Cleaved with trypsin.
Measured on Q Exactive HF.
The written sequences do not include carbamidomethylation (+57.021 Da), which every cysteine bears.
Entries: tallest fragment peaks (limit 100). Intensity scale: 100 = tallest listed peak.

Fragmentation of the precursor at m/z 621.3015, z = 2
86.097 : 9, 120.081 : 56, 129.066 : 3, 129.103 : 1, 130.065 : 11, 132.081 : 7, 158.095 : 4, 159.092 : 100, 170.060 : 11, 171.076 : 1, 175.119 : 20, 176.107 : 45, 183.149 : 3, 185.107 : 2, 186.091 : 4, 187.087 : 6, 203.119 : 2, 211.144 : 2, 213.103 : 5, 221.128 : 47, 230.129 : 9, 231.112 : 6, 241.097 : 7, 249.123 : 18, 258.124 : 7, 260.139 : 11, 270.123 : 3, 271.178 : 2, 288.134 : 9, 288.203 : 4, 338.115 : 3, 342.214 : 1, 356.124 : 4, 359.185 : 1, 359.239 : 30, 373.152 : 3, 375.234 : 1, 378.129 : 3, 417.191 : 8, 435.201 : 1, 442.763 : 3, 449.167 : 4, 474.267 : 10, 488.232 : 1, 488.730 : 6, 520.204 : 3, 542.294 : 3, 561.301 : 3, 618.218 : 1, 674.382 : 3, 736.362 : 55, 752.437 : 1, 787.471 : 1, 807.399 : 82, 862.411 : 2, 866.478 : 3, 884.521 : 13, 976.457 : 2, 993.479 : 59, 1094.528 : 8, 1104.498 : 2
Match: FTWADFDAIR (confidence 99%)
Modified residues: none; Molecular formula: C59H80N14O16; Theoretical neutral mass: 1240.5877 Da; Mass error: +0.6 ppm; Matched intensity: 78%; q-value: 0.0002; Measured neutral mass: 1240.588 Da; Residues whose order the peaks leave open: D5-F6
Matched peaks:
86.097 immonium L/I
120.081 immonium F
159.092 immonium W
175.119 y1
221.128 a2
230.129 int WA-CO
231.112 b2-H2O
249.123 b2
258.124 int WA
260.139 int TW-CO
270.123 int TW-H2O
271.178 y2-NH3
288.134 int TW
288.203 y2
342.214 y3-NH3
359.239 y3
373.152 int WAD
378.129 int DFD
417.191 b3-H2O
435.201 b3
449.167 int ADFD
474.267 y4
488.232 b4-H2O
488.730 y8-NH3^2+
736.362 y6
807.399 y7
976.457 y8-NH3
993.479 y8
1094.528 y9
Probable second peptide in the scan: KEGGLGPLNIPLLADVTR (3+), giving y3 375.234, b6 542.294, y5 561.301, y6 674.382, y7 787.471, b9 866.478, y8 884.521